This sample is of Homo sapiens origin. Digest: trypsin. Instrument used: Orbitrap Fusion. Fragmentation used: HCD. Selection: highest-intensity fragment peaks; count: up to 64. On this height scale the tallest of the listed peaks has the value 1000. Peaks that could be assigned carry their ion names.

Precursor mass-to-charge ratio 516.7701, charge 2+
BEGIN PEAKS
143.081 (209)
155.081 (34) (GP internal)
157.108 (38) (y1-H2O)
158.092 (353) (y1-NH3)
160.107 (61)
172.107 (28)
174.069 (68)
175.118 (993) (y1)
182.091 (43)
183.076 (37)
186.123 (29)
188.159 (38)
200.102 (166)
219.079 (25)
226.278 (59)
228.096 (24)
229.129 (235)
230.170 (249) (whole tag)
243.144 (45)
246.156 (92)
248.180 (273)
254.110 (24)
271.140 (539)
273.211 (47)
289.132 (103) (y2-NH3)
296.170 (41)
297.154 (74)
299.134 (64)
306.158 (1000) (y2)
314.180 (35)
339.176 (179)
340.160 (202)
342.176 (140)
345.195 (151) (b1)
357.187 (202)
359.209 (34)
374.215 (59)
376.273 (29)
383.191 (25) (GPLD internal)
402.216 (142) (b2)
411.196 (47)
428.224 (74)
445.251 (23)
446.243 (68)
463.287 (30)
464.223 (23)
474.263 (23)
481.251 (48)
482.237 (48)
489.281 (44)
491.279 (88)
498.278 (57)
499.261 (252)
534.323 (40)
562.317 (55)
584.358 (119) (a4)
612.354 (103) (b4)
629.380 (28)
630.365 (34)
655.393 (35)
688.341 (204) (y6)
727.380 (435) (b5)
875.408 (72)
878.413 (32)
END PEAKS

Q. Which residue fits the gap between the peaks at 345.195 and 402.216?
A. Observed difference: 57.021. Matching residue: glycine (G). Residue mass: 57.021.

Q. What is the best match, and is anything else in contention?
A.
- [+229.1629]-DGPLDMR - 95%

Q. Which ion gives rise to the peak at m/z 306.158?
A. At m/z 306.158 the ion is y2, which denotes the last 2 residues (MR), charge 1+.

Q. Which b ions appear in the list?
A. b1, b2, b4 and b5.

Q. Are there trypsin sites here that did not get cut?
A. Zero missed sites.